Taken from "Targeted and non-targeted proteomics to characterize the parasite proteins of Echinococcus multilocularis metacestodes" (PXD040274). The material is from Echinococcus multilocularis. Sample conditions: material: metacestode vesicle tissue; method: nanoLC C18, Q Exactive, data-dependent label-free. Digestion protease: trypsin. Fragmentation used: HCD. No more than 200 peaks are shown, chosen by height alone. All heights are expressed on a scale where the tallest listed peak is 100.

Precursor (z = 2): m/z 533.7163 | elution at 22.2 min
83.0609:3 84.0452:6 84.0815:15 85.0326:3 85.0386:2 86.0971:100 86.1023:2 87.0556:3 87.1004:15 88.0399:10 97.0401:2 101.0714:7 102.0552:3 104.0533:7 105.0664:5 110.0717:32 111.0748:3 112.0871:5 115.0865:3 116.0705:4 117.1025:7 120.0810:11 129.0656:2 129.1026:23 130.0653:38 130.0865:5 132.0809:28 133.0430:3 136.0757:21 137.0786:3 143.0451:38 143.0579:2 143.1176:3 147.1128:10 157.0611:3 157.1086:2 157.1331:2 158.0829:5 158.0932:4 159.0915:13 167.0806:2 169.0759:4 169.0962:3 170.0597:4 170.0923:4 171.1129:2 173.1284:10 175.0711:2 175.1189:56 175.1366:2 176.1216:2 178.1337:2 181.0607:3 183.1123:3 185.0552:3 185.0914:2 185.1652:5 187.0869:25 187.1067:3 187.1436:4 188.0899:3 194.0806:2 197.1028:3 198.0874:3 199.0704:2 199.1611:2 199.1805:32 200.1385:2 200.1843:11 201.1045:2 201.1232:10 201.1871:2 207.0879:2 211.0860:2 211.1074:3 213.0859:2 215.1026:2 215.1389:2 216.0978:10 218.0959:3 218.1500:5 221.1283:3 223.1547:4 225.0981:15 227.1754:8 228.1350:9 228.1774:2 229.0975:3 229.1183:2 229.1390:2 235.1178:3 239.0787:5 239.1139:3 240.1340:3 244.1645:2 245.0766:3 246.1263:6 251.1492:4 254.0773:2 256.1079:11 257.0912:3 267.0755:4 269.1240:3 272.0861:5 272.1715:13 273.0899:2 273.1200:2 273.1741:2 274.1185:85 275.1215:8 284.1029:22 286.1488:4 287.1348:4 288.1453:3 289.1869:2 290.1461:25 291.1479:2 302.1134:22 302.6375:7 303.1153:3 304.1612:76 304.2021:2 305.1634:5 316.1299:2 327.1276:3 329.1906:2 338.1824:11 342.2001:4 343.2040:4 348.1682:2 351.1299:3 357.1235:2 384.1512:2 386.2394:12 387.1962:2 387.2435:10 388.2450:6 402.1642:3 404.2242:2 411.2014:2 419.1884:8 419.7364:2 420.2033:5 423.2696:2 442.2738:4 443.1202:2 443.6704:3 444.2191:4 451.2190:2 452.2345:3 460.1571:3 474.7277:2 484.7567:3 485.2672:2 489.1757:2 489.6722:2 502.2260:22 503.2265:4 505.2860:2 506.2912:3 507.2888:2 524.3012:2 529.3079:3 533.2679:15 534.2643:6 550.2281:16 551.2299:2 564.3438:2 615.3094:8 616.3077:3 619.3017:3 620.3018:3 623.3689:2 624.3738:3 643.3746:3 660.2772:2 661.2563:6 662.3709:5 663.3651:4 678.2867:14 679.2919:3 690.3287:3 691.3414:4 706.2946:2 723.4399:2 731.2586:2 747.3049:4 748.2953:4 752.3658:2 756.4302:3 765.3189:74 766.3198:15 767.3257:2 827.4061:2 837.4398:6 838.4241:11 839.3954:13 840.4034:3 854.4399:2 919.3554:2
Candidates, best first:
  DWSQMDER	0.99
PTMs: none
Chemical formula: C43H63N13O17S
Theoretical neutral mass: 1065.4186 Da
Precursor mass error: -0.5 ppm
Protein: Succinate--CoA ligase [ADP-forming] subunit beta, mitochondrial (EmuJ_000519200, A0A068XZR5)
Protein positions: 268-275
Observed mass: 1065.418 Da
Fragment annotation: 274.1185 (a2) | 304.1612 (y2) | 765.3189 (y6) | 175.1189 (y1) | 302.1134 (b2) | 284.1029 (b2-H2O) | 550.2281 (y4) | 766.3198 (y6 M+1) | 678.2867 (y5) | 159.0915 (immonium W) | 88.0399 (a1) | 275.1215 (a2 M+1) | 419.1884 (y3) | 104.0533 (immonium M) | 101.0714 (immonium Q) | 661.2563 (y5-NH3) | 84.0452 (immonium E-H2O) | 112.0871 (immonium R-NH3) | 305.1634 (y2 M+1) | 287.1348 (y2-NH3) | 286.1488 (y2-H2O) | 748.2953 (y6-NH3) | 158.0932 (y1-NH3) | 747.3049 (y6-H2O) | 102.0552 (immonium E) | 402.1642 (y3-NH3) | 303.1153 (b2 M+1) | 679.2919 (y5 M+1) | 660.2772 (y5-H2O) | 176.1216 (y1 M+1) | 767.3257 (y6 M+2) | 157.1086 (y1-H2O) | 551.2299 (y4 M+1)